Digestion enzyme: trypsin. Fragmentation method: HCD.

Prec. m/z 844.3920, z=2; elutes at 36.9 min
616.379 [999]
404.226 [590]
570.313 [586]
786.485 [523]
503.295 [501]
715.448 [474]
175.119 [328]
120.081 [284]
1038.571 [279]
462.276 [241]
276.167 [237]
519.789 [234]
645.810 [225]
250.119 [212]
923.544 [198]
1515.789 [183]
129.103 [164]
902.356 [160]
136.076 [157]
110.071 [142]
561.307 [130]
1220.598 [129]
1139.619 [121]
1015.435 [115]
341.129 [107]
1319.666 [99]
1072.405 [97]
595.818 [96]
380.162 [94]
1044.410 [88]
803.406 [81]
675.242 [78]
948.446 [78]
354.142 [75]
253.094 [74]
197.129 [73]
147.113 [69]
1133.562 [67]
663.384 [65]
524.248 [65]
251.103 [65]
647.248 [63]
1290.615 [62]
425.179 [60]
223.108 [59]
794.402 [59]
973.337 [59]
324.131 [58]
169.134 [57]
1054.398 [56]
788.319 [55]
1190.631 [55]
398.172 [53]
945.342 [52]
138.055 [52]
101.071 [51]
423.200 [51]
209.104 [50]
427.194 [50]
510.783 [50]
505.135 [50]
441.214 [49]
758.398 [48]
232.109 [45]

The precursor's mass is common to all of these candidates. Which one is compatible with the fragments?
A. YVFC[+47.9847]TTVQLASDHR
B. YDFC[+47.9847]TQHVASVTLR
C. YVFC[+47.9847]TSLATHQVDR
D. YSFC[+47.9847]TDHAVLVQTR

Option D.

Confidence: fairly high
Fragment assignments:
mz,ion
101.07,immonium Q
110.07,immonium H
120.08,immonium F
136.08,immonium Y
175.12,y1+
209.10,int. HA
223.11,a2+
251.10,b2+
253.09,int. DH
276.17,y2+
324.13,int. DHA
354.14,int. TDH
380.16,b3-H2O+
398.17,b3+
404.23,y3+
423.20,int. DHAV
425.18,int. TDHA
462.28,y8++
503.30,y4+
505.14,int. C[+47.9847]TDH
510.78,y9-H2O++
519.79,y9++
561.31,y10-H2O++
570.31,y10++
616.38,y5+
645.81,y11++
715.45,y6+
786.49,y7+
923.54,y8+
945.34,a8+
973.34,b8+
1038.57,y9+
1044.41,a9+
1054.40,b9-H2O+
1072.41,b9+
1139.62,y10+
1290.62,y11+